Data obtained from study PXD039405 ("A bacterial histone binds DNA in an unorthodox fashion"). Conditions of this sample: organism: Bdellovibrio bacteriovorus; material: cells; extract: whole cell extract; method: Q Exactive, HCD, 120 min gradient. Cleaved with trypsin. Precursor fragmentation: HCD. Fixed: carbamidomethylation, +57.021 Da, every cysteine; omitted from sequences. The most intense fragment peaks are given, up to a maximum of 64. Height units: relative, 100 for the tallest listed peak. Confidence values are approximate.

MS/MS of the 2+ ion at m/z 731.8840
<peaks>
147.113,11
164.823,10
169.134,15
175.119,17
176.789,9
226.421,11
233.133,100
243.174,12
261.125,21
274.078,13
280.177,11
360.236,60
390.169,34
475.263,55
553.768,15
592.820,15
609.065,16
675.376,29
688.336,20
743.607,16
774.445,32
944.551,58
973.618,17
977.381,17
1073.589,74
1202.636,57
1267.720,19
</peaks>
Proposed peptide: M[+15.9949]IEEGLVTVN[+0.9840]GKR
Est. probability: 99%
Mods: oxidation on M1 and deamidation on N10
Molecular formula: C61H107N17O22S
Bonds covered: 8 of 12
Organism: Bdellovibrio bacteriovorus
Observed mass: 1461.753 Da
Order not fixed by the main ion series: M1-I2, G5-L6, T8-V9, G11-K12
Labelled peaks:
- 175.119: y1
- 360.236: y3
- 475.263: y4
- 675.376: y6
- 774.445: y7
- 944.551: y9
- 1073.589: y10
- 1202.636: y11
- 261.125: b2
- 390.169: b3
- 592.820: y11-18(2+)
- 233.133: a2